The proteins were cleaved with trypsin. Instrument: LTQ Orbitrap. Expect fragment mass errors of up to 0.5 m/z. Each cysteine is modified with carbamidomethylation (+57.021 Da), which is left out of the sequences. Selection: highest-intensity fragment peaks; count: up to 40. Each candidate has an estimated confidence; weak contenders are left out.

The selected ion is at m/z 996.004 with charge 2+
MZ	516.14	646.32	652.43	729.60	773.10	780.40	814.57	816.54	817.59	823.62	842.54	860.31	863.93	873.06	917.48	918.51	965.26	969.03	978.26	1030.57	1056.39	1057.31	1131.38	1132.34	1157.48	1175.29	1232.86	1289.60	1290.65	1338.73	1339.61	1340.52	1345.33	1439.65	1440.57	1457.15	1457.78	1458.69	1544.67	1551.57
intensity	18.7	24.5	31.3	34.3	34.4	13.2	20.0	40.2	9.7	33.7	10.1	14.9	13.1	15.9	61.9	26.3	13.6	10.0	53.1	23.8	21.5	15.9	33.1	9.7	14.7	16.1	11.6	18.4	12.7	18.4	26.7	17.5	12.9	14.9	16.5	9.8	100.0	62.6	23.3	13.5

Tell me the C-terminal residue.
Lysine [K].

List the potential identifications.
{"DMVTSPAGTTITGIQELEK": 0.99}

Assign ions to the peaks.
1457.78 is y14+ | 1458.69 is y14+ M+1 | 917.48 is y8+ | 816.54 is y7+ | 773.10 is y15++ | 729.60 is y14++ | 823.62 is y16++ | 1131.38 is y10+ | 918.51 is y8+ M+1 | 646.32 is y5+ | 1030.57 is y9+ | 1544.67 is y15+ | 1056.39 is b11-H2O+ | 814.57 is y16-H2O++ | 516.14 is b5-H2O+ | 1289.60 is y12+ | 873.06 is y17++ | 1057.31 is b11-H2O+ M+1 | 860.31 is b9+ | 1157.48 is b12-H2O+ | 1290.65 is y12+ M+1 | 1232.86 is y11+ | 817.59 is y7+ M+1 | 1132.34 is y10+ M+1

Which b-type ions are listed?
b9.

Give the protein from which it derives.
Pyrroline-5-carboxylate reductase (Os01g0948400, A0A0P0VCR8), residues 243 to 261 (not unique: other genes encoding it, 2).

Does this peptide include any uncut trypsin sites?
None present.